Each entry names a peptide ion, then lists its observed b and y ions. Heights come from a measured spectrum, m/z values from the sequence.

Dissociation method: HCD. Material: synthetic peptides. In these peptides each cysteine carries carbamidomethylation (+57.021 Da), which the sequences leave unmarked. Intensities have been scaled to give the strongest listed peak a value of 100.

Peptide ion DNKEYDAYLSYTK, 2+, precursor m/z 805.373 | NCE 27
1123.531=100 "y9+"
1252.573=87 "y10+"
747.859=72 "y12++"
690.838=67 "y11++"
960.467=47 "y8+"
487.215=45 "b4+"
498.256=38 "y4+"
845.440=34 "y7+"
248.160=27 "y2+"
611.340=21 "y5+"
774.403=20 "y6+"
650.278=18 "b5+"
765.305=18 "b6+"
411.224=17 "y3+"
358.172=16 "b3+"
147.113=11 "y1+"
230.077=8 "b2+"
1112.490=7 "b9+"
999.405=6 "b8+"
1199.521=6 "b10+"
1380.668=6 "y11+"
836.342=5 "b7+"
1362.585=3 "b11+"
556.748=2 "b9++"
1463.633=2 "b12+"
600.264=1 "b10++"

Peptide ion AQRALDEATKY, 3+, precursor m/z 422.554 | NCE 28
482.261=100 "y4+"
655.352=95 "b6+"
310.176=74 "y2+"
411.224=74 "y3+"
427.241=74 "b4+"
182.081=72 "y1+"
726.330=66 "y6+"
540.325=63 "b5+"
611.304=58 "y5+"
597.809=53 "y10++"
533.780=50 "y9++"
328.180=37 "b6++"
356.204=37 "b3+"
784.395=37 "b7+"
214.124=18 "b4++"
200.103=17 "b2+"
178.606=14 "b3++"
392.701=10 "b7++"
270.666=9 "b5++"
241.634=8 "y4++"
855.432=7 "b8+"
956.480=7 "b9+"
542.791=5 "b10++"
839.415=5 "y7+"
363.669=4 "y6++"
420.211=2 "y7++"

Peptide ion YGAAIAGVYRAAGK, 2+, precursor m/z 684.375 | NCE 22
892.500=100 "y9+"
821.463=75 "y8+"
363.166=46 "b4+"
476.250=32 "b5+"
665.373=26 "y6+"
292.129=24 "b3+"
547.287=24 "b6+"
1005.584=24 "y10+"
538.814=17 "y11++"
204.134=16 "y2+"
574.333=14 "y12++"
1164.616=13 "b12+"
602.844=11 "y13++"
275.171=10 "y3+"
503.296=9 "y10++"
764.441=8 "y7+"
147.113=7 "y1+"
703.377=7 "b8+"
221.092=6 "b2+"
1076.621=6 "y11+"
346.208=5 "y4+"
1022.542=5 "b10+"
1221.637=5 "b13+"
1093.579=4 "b11+"
502.310=3 "y5+"
604.309=3 "b7+"
611.322=3 "b13++"
866.441=2 "b9+"
446.754=1 "y9++"
582.812=1 "b12++"
1147.658=1 "y12+"

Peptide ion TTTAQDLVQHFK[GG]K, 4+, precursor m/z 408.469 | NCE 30
673.378=100 "y4+"
450.756=93 "y6++"
536.319=84 "y3+"
564.812=63 "y8++"
389.251=54 "y2+"
147.113=53 "y1+"
203.103=46 "b2+"
507.298=39 "y7++"
337.193=38 "y4++"
801.437=33 "y5+"
375.187=30 "b4+"
401.222=23 "y5++"
900.505=22 "y6+"
618.273=20 "b6+"
304.150=19 "b3+"
664.359=13 "y10++"